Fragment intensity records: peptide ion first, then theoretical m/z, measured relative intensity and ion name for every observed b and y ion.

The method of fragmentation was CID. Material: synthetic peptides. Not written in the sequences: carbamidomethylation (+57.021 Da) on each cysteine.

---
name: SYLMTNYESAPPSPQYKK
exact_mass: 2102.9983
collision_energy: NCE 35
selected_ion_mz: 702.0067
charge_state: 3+
mz: [251.103, 275.208, 332.195, 364.187, 424.237, 438.271, 472.764, 495.227, 508.282, 551.798, 566.330, 596.275, 616.320, 710.318, 750.414, 754.873, 805.396, 847.467, 870.917, 873.381, 927.459, 944.520, 979.454, 1002.424, 1015.557, 1102.589, 1257.546]
RelativeIntensity: [0.138, 0.003, 0.012, 0.132, 0.033, 0.003, 0.122, 0.026, 0.010, 0.020, 0.005, 0.054, 0.032, 0.020, 0.005, 0.077, 0.316, 0.023, 0.526, 0.014, 1.000, 0.026, 0.013, 0.009, 0.016, 0.007, 0.017]
annotation: ["b2", "y2", "y5++", "b3", "y7++", "y3", "y8++", "b4", "y9++", "y10++", "y4", "b5", "y11++", "b6", "y6", "y13++", "y14++", "y7", "y15++", "b7", "y16++", "y8", "b17++", "b8", "y9", "y10", "b11"]

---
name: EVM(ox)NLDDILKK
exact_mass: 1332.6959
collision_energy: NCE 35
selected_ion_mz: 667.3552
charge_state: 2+
mz: [229.118, 275.208, 308.705, 366.219, 376.154, 388.292, 479.782, 490.197, 501.376, 553.300, 594.302, 602.834, 603.281, 616.403, 718.308, 731.430, 833.335, 844.514, 946.419, 958.557, 1059.503, 1105.592, 1187.598, 1204.661]
RelativeIntensity: [0.043, 0.223, 0.003, 0.005, 0.141, 0.191, 0.059, 0.102, 0.587, 1.000, 0.031, 0.653, 0.653, 0.936, 0.143, 0.903, 0.110, 0.325, 0.083, 0.575, 0.106, 0.196, 0.092, 0.014]
annotation: ["b2", "y2", "y5++", "y6++", "b3", "y3", "y8++", "b4", "y4", "y9++", "b10++", "y10++", "b5", "y5", "b6", "y6", "b7", "y7", "b8", "y8", "b9", "y9", "b10", "y10"]

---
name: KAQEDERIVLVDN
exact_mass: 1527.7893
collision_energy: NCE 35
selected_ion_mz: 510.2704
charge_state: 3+
mz: [200.139, 229.124, 248.088, 328.198, 347.156, 351.159, 414.751, 429.209, 457.241, 460.240, 479.272, 485.751, 535.285, 559.309, 572.267, 591.828, 601.307, 641.362, 665.336, 672.393, 698.875, 701.310, 828.494, 857.411, 957.536, 970.495, 1069.564]
RelativeIntensity: [0.005, 0.003, 0.088, 0.004, 0.019, 0.009, 0.007, 0.019, 0.008, 0.032, 0.006, 0.018, 0.150, 0.005, 0.008, 0.144, 0.001, 1.000, 0.064, 0.010, 0.514, 0.012, 0.003, 0.001, 0.001, 0.001, 0.001]
annotation: ["b2", "b4++", "y2", "b3", "y3", "b6++", "y7++", "b7++", "b4", "y4", "y8++", "b8++", "b9++", "y5", "b5", "b10++", "y10++", "b11++", "y11++", "y6", "b12++", "b6", "y7", "b7", "y8", "b8", "b9"]

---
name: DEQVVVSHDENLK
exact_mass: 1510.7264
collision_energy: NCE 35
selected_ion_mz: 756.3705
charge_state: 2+
mz: [245.077, 260.197, 373.135, 374.240, 378.188, 421.704, 471.238, 472.204, 503.282, 505.233, 520.772, 569.754, 570.306, 571.272, 618.309, 634.336, 670.341, 683.318, 698.857, 842.400, 894.432, 941.469, 1009.458, 1040.537, 1138.501, 1139.605, 1252.544, 1267.664, 1365.628]
RelativeIntensity: [0.072, 0.018, 0.352, 0.095, 0.004, 0.011, 0.012, 0.422, 0.172, 0.003, 0.038, 0.004, 0.071, 0.307, 0.164, 0.143, 0.143, 0.034, 0.194, 1.000, 0.066, 0.943, 0.148, 0.768, 0.086, 0.227, 0.071, 0.006, 0.142]
annotation: ["b2", "y2", "b3", "y3", "y6++", "y7++", "y8++", "b4", "y4", "b9++", "y9++", "b10++", "y10++", "b5", "y5", "y11++", "b6", "b12++", "y12++", "y7", "b8", "y8", "b9", "y9", "b10", "y10", "b11", "y11", "b12"]

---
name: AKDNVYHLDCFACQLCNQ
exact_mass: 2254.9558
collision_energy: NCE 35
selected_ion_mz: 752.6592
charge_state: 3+
mz: [215.108, 261.119, 315.166, 346.174, 414.704, 421.150, 429.209, 471.246, 528.278, 528.759, 534.234, 608.774, 662.293, 682.309, 691.341, 717.827, 797.842, 822.323, 828.400, 861.872, 864.850, 893.360, 914.384, 918.414, 941.484, 971.406, 998.429, 1040.429, 1055.451, 1056.511, 1200.459, 1216.542, 1315.486, 1363.610, 1428.570, 1434.647, 1594.678]
RelativeIntensity: [0.001, 0.077, 0.004, 0.015, 0.028, 0.141, 0.010, 0.041, 0.072, 0.072, 0.083, 0.048, 0.084, 0.214, 0.067, 0.485, 0.259, 0.106, 0.021, 0.464, 0.035, 0.053, 0.018, 1.000, 0.020, 0.016, 0.970, 0.036, 0.696, 0.434, 0.020, 0.007, 0.012, 0.005, 0.002, 0.002, 0.001]
annotation: ["b4++", "y2", "b3", "b6++", "b7++", "y3", "b4", "b8++", "b5", "b9++", "y4", "b10++", "y5", "b11++", "b6", "b12++", "b13++", "y6", "b7", "b14++", "y13++", "y7", "y14++", "b15++", "b8", "y15++", "b16++", "y8", "b17++", "b9", "y9", "b10", "y10", "b11", "y11", "b12", "b13"]

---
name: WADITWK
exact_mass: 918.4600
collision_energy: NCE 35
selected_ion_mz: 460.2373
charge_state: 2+
mz: [147.113, 258.124, 274.166, 331.679, 333.192, 367.198, 373.151, 434.240, 486.235, 547.324, 587.282, 662.351, 733.388, 773.362]
RelativeIntensity: [0.039, 0.279, 0.001, 0.003, 0.117, 0.001, 0.072, 0.178, 0.029, 0.122, 0.020, 1.000, 0.366, 0.317]
annotation: ["y1", "b2", "y4++", "y5++", "y2", "y6++", "b3", "y3", "b4", "y4", "b5", "y5", "y6", "b6"]

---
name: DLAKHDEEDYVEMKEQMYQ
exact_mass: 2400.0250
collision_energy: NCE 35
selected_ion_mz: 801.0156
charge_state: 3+
mz: [229.118, 283.158, 300.155, 310.140, 405.193, 428.250, 441.180, 469.714, 479.212, 527.228, 565.309, 569.239, 593.268, 608.759, 658.294, 674.799, 680.336, 698.281, 722.815, 732.313, 788.335, 809.379, 826.376, 852.383, 861.355, 916.904, 918.869, 938.421, 957.417, 980.933, 987.398, 1046.453, 1051.446, 1053.448, 1086.459, 1127.985, 1143.506, 1185.528, 1216.512, 1315.580, 1348.591, 1444.623, 1463.618, 1575.663, 1592.661, 1832.801]
RelativeIntensity: [0.002, 0.002, 0.004, 0.093, 0.003, 0.006, 0.039, 0.015, 0.004, 0.047, 0.009, 0.020, 0.010, 0.079, 0.295, 0.024, 0.060, 0.061, 0.233, 0.017, 0.129, 0.018, 0.093, 0.090, 0.006, 0.095, 0.010, 0.019, 0.106, 0.336, 0.023, 0.773, 0.012, 0.039, 0.158, 1.000, 0.006, 0.030, 0.023, 0.022, 0.006, 0.008, 0.001, 0.010, 0.001, 0.001]
annotation: ["b2", "b5++", "b3", "y2", "b7++", "b4", "y3", "b8++", "y7++", "b9++", "b5", "y4", "y9++", "b10++", "b11++", "y10++", "b6", "y5", "b12++", "y11++", "b13++", "b7", "y6", "b14++", "y13++", "b15++", "y14++", "b8", "y7", "b16++", "y15++", "b17++", "y16++", "b9", "y8", "b18++", "y18++", "y9", "b10", "b11", "y10", "b12", "y11", "b13", "y12", "b15"]

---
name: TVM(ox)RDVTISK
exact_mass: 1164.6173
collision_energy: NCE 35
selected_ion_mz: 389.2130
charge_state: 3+
mz: [147.113, 174.118, 201.123, 224.642, 234.145, 252.634, 274.176, 310.147, 331.690, 347.229, 348.159, 359.681, 409.740, 410.205, 448.277, 466.747, 483.258, 504.260, 510.263, 532.792, 547.345, 619.287, 662.372, 718.355, 819.403, 932.487]
RelativeIntensity: [0.010, 0.014, 0.076, 0.011, 0.019, 0.004, 0.004, 0.019, 0.002, 0.040, 0.009, 0.049, 0.033, 0.033, 0.116, 0.004, 1.000, 0.007, 0.016, 0.096, 0.012, 0.015, 0.003, 0.008, 0.005, 0.001]
annotation: ["y1", "y3++", "b2", "y4++", "y2", "b4++", "y5++", "b5++", "y6++", "y3", "b3", "b6++", "y7++", "b7++", "y4", "b8++", "y8++", "b4", "b9++", "y9++", "y5", "b5", "y6", "b6", "b7", "b8"]

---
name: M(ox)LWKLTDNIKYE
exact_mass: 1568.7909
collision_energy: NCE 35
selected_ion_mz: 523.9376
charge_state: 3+
mz: [148.060, 261.127, 276.655, 288.154, 311.124, 344.696, 391.190, 439.219, 441.714, 447.206, 509.755, 552.303, 566.297, 575.301, 630.344, 655.343, 666.346, 688.385, 711.876, 711.885, 781.373, 789.433, 882.420, 904.460, 995.504, 1018.503, 1123.599, 1131.587, 1259.682]
RelativeIntensity: [0.005, 0.153, 0.012, 0.003, 0.127, 0.013, 0.039, 0.315, 0.071, 0.101, 0.093, 0.242, 0.064, 0.027, 0.028, 1.000, 0.210, 0.067, 0.192, 0.192, 0.172, 0.049, 0.034, 0.045, 0.024, 0.032, 0.001, 0.019, 0.001]
annotation: ["y1", "b2", "y4++", "b4++", "y2", "b5++", "y6++", "y3", "y7++", "b3", "b8++", "y4", "b9++", "b4", "b10++", "y10++", "y5", "b5", "b11++", "y11++", "y6", "b6", "y7", "b7", "y8", "b8", "y9", "b9", "b10"]

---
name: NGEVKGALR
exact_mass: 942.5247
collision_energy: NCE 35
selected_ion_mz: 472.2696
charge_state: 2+
mz: [172.072, 175.119, 272.682, 288.203, 293.153, 301.114, 322.216, 328.672, 359.240, 385.214, 386.737, 400.183, 415.248, 416.262, 528.278, 544.357, 585.299, 643.425, 656.336, 769.420, 772.468, 829.489]
RelativeIntensity: [0.219, 0.179, 0.036, 0.073, 0.002, 0.636, 0.199, 0.010, 0.195, 0.091, 0.106, 0.281, 0.538, 1.000, 0.014, 0.921, 0.099, 0.886, 0.043, 0.107, 0.089, 0.015]
annotation: ["b2", "y1", "y5++", "y2", "b6++", "b3", "y6++", "b7++", "y3", "b8++", "y7++", "b4", "y8++", "y4", "b5", "y5", "b6", "y6", "b7", "b8", "y7", "y8"]

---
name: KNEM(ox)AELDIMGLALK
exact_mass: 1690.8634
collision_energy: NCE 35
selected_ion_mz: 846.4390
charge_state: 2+
mz: [260.197, 331.234, 372.188, 373.236, 416.697, 444.318, 474.211, 487.291, 501.340, 519.223, 530.753, 587.331, 590.260, 596.273, 624.784, 632.380, 660.849, 681.326, 716.844, 719.303, 725.370, 745.464, 773.386, 782.391, 832.387, 860.491, 947.414, 973.575, 1060.498, 1102.618, 1173.655, 1191.538, 1248.560, 1320.690, 1361.644, 1432.681, 1449.733, 1545.765, 1563.776]
RelativeIntensity: [0.092, 0.234, 0.105, 0.144, 0.098, 0.182, 0.056, 0.046, 0.451, 0.392, 0.087, 0.087, 0.186, 0.065, 0.338, 0.461, 0.066, 0.316, 0.437, 0.339, 0.049, 0.865, 0.239, 0.539, 0.313, 0.544, 0.750, 1.000, 0.226, 0.474, 0.552, 0.201, 0.224, 0.330, 0.444, 0.353, 0.344, 0.240, 0.409]
annotation: ["y2", "y3", "b3", "y7++", "b7++", "y4", "b8++", "y9++", "y5", "b4", "b9++", "y11++", "b5", "b10++", "b11++", "y6", "y12++", "b12++", "b13++", "b6", "y13++", "y7", "b14++", "y14++", "b7", "y8", "b8", "y9", "b9", "y10", "y11", "b10", "b11", "y12", "b12", "b13", "y13", "b14", "y14"]

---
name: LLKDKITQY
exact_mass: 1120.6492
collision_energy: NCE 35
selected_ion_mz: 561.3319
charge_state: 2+
mz: [182.081, 227.175, 235.652, 299.700, 310.140, 355.270, 356.242, 384.200, 411.187, 448.248, 470.297, 504.790, 524.271, 598.392, 652.366, 711.476, 767.393, 812.524, 895.488, 940.583, 1008.572]
RelativeIntensity: [0.035, 0.097, 0.001, 0.002, 0.035, 0.024, 0.003, 0.005, 0.083, 0.722, 1.000, 0.204, 0.024, 0.057, 0.071, 0.178, 0.284, 0.118, 0.405, 0.055, 0.016]
annotation: ["y1", "b2", "b4++", "b5++", "y2", "b3", "b6++", "y6++", "y3", "y7++", "b4", "y8++", "y4", "b5", "y5", "b6", "y6", "b7", "y7", "b8", "y8"]

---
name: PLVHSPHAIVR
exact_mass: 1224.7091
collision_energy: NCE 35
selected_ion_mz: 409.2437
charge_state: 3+
mz: [137.597, 175.119, 194.139, 211.144, 224.139, 274.187, 298.187, 310.213, 316.182, 346.714, 384.711, 387.271, 390.230, 420.230, 447.271, 458.309, 458.759, 476.772, 508.293, 526.306, 534.303, 564.835, 595.367, 631.356, 692.420, 779.452, 916.511, 952.536]
RelativeIntensity: [0.010, 0.120, 0.009, 0.198, 0.019, 0.053, 0.209, 0.101, 0.065, 0.180, 0.138, 0.669, 0.259, 0.093, 0.077, 0.516, 0.516, 0.044, 1.000, 0.037, 0.117, 0.455, 0.038, 0.071, 0.133, 0.152, 0.003, 0.004]
annotation: ["y2++", "y1", "y3++", "b2", "b4++", "y2", "y5++", "b3", "b6++", "y6++", "b7++", "y3", "y7++", "b8++", "b4", "y4", "y8++", "b9++", "y9++", "b10++", "b5", "y10++", "y5", "b6", "y6", "y7", "y8", "b9"]